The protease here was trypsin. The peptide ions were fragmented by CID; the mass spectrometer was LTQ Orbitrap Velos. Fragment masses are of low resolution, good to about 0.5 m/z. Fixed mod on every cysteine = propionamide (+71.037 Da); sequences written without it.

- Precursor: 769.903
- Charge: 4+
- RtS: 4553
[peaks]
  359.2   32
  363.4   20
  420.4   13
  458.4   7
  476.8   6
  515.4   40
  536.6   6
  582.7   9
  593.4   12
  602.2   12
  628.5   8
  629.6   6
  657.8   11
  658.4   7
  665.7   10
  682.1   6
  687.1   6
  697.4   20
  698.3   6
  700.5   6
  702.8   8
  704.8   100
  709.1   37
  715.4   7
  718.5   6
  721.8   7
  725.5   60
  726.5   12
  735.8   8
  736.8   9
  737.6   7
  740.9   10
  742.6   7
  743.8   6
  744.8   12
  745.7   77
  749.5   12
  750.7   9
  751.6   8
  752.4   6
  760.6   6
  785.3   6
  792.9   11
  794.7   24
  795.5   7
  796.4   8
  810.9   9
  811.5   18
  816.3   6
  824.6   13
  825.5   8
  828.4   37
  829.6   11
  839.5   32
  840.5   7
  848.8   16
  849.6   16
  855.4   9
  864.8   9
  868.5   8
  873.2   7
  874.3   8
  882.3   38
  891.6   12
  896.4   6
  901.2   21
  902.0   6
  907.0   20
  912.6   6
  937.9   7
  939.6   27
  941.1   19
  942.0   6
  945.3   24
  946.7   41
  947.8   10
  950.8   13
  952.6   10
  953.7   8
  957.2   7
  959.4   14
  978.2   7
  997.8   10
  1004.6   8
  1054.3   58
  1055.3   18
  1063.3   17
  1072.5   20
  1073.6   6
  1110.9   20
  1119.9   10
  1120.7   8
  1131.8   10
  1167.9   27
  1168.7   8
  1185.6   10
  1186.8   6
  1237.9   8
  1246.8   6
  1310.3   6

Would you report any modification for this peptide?
No modifications to list.

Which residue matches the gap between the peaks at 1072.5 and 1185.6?
A gap of 113.1 fits leucine or isoleucine (L/I), residue mass 113.1.

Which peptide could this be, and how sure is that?
1. ILPEEDMPFLEDGTPVELVLNPLGVPSR [99%]

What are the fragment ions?
y14^2+	745.7
y7	725.5
b19-H2O^2+	1054.3
y18^2+	946.7
y5	515.4
y17^2+	882.3
b7	828.4
y8	839.5
y3	359.2
b14^2+	794.7
b9	1072.5
y7^2+	363.4
b6	697.4
b19^2+	1063.3
y16^2+	824.6
y8^2+	420.4
y7 M+1	726.5
b7 M+1	829.6
y9	952.6
b20^2+	1119.9
b10	1185.6
y6	628.5
b18-H2O^2+	1004.6
y9 M+1	953.7
y4	458.4
y8 M+1	840.5
b24^2+	1310.3
b6 M+1	698.3
b9 M+1	1073.6
y9^2+	476.8

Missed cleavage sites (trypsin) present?
The peptide contains none.